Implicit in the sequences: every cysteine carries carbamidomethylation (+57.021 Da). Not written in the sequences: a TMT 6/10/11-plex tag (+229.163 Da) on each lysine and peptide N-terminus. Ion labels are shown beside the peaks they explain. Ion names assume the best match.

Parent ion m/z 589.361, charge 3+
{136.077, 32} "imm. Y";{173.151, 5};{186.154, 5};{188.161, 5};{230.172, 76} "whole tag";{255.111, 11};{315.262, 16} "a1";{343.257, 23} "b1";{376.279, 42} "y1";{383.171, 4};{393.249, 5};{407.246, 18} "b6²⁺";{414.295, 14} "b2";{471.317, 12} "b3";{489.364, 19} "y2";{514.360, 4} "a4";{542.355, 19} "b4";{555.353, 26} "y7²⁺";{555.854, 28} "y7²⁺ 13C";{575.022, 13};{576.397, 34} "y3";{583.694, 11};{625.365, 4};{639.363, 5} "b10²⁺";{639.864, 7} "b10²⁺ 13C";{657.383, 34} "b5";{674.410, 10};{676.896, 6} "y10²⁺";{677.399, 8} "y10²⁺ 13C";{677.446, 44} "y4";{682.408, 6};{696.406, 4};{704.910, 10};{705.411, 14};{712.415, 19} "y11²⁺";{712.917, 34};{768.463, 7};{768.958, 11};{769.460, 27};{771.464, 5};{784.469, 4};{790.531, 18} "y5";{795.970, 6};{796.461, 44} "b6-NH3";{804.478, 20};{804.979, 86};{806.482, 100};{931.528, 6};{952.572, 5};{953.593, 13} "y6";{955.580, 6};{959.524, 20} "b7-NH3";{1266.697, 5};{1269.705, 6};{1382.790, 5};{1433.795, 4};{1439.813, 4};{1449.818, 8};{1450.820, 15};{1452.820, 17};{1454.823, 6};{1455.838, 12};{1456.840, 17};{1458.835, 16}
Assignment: LAGADRYLTSIK - very strong, 99%
PTMs: only the fixed ones; Explained intensity: 52%; Cleavages seen: 11 of 11; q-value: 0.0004; Protein: Putative cell wall binding repeat 2-containing protein (Dhaf_4483, B8FWI6); Location: 34-45; Residues the ladder does not order: none

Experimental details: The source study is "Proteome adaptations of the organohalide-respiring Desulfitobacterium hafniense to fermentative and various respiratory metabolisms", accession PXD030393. organism=Desulfitobacterium hafniense DCB-2. Experimental condition: strain: DCB-2; material: cells; extract: OFF-Gel peptide fraction; fraction: 12. Proteolysis was carried out with trypsin. The measurements used Orbitrap Fusion Lumos as the mass spectrometer and HCD for fragmentation.